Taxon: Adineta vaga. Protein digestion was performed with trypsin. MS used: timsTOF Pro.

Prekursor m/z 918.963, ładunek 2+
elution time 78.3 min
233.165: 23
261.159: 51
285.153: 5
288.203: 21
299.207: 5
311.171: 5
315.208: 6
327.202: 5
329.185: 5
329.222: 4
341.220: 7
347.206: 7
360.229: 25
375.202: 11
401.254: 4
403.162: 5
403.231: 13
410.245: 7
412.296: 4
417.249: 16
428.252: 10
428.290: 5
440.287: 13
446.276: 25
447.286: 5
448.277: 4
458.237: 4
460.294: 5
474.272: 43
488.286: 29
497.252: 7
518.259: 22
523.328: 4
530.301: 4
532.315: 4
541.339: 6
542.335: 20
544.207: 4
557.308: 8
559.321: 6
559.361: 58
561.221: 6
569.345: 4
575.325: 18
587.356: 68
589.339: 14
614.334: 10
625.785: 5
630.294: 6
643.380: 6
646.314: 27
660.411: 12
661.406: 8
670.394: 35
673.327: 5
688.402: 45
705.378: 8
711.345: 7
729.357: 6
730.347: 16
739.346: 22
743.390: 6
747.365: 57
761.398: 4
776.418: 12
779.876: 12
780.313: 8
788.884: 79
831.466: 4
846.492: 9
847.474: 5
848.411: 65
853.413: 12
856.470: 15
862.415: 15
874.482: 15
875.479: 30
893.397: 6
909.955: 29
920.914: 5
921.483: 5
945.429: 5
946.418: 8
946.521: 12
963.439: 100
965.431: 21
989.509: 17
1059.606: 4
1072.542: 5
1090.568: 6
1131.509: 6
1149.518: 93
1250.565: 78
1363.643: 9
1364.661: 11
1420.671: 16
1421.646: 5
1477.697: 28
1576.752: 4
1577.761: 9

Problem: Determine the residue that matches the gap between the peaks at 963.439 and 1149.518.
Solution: Spacing 186.079 -> tryptophan (W), residue mass 186.079.

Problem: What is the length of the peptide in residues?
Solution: Peptide length = 16 residues.

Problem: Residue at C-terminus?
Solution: R (arginine).

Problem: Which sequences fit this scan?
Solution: LFVGGLTWDTTQDDLR (99%)

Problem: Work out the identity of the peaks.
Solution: 288.203: y2, 403.231: y3, 518.259: y4, 646.314: y5, 747.365: y6, 848.411: y7, 963.439: y8, 1149.518: y9, 1250.565: y10, 625.785: y10²⁺, 1363.643: y11, 1420.671: y12, 1477.697: y13, 739.346: y13²⁺, 1576.752: y14, 788.884: y14²⁺, 862.415: y15²⁺, 261.159: b2, 360.229: b3, 417.249: b4, 474.272: b5, 587.356: b6, 688.402: b7, 874.482: b8, 989.509: b9, 1090.568: b10, 729.357: y6-H2O, 945.429: y8-H2O, 946.418: y8-NH3, 1131.509: y9-H2O, 673.327: y11-H2O²⁺, 779.876: y14-H2O²⁺, 853.413: y15-H2O²⁺, 569.345: b6-H2O, 670.394: b7-H2O, 856.470: b8-H2O, 1072.542: b10-H2O, 233.165: a2, 446.276: a5, 559.361: a6, 660.411: a7, 846.492: a8, 909.955: precursor-H2O²⁺, 327.202: int. VGGL, 403.162: int. TWD, 458.237: int. GLTW